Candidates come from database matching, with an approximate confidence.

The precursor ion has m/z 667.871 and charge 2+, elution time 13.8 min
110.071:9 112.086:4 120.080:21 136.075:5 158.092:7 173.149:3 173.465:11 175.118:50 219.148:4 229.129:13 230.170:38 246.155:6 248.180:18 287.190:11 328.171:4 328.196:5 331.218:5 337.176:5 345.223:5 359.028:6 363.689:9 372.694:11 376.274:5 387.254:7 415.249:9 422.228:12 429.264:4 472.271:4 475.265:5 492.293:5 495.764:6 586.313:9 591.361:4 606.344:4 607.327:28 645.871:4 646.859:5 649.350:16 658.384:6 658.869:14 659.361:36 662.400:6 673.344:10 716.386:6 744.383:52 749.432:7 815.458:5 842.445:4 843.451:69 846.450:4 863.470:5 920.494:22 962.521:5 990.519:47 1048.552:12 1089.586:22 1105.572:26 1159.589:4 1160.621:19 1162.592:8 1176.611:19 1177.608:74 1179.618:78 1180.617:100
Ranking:
  [TMT6plex]-GQGNSAVFVAR | confident, 99%
Modified residues: a TMT 6/10/11-plex tag on the N-terminus
Elemental formula: C55[13C]4H96N17[15N]O17
Calculated mass: 1333.7305 Da
Bonds covered: 10 of 10
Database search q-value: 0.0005
Protein: Coatomer subunit alpha (CTHT_0049000, G0SB59)
Protein's organism: Chaetomium thermophilum
Observed mass: 1333.727 Da
Explained peaks:
843.451	b7
744.383	b6
175.118	y1
990.519	b8
230.170	whole tag
659.361	parent-NH3++
920.494	y9
1089.586	b9
120.080	imm(F)
1160.621	b10
658.869	parent-H2O++
229.129	y2-NH3
1048.552	y10
287.190	b1
673.344	b5
586.313	b4
415.249	b2
749.432	y7
387.254	a2
158.092	y1-NH3
716.386	a6
246.155	y2
662.400	y6
962.521	a8
863.470	y8
328.196	y3-NH3
345.223	y3
815.458	a7
475.265	y4-NH3
492.293	y4
591.361	y5
846.450	y8-NH3
472.271	b3
112.086	imm(R-NH3)

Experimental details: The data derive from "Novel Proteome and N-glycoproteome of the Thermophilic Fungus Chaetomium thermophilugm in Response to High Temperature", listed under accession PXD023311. The analysed material came from Thermochaetoides thermophila. Conditions of this sample: strain: CGMCC 3.17990; material: mycelium; medium: CCM medium; time: 3 days growth; temperature: 30, 50 and 55 °C mixed in one TMT set; fraction: 16. Digestion enzyme: trypsin. Spectra from Q Exactive Plus, fragmentation method HCD.